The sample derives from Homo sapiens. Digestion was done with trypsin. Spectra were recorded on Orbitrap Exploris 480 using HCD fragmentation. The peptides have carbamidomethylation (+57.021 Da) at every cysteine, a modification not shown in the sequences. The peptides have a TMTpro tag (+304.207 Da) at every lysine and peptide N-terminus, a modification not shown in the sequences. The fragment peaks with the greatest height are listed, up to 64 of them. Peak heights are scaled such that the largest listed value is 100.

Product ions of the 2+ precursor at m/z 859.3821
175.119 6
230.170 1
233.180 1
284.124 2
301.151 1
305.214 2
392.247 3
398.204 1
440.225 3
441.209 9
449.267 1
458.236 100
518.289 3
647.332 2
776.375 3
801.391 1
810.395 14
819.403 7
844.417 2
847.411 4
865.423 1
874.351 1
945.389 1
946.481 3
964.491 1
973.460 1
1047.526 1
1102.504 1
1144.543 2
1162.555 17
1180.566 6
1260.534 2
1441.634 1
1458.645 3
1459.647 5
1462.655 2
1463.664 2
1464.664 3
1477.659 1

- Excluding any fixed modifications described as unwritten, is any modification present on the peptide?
  Yes, it has phosphorylation on S3.

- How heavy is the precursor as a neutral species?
  Taking the proton mass 1.00728 off the m/z and then multiplying by 2 gives 1716.750 Da.

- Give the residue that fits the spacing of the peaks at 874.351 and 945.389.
  The gap comes to 71.038. The residue that fits is alanine (A), residue mass 71.037.

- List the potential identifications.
  SGS(ph)EEAVTDPGER
Confidence in the match: 99%

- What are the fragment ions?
  175.12 y_1, 284.12 PGE internal, 305.21 intact tag, 392.25 b_1, 440.23 y_4-H2O, 441.21 y_4-NH3, 449.27 b_2, 458.24 y_4, 518.29 b_3-H3PO4, 647.33 b_4-H3PO4, 776.38 b_5-H3PO4, 810.40 precursor-H3PO4^2, 844.42 y_8, 847.41 b_6-H3PO4, 874.35 b_5, 945.39 b_6, 946.48 b_7-H3PO4, 973.46 y_9, 1047.53 b_8-H3PO4, 1102.50 y_10, 1162.56 b_9-H3PO4, 1260.53 b_9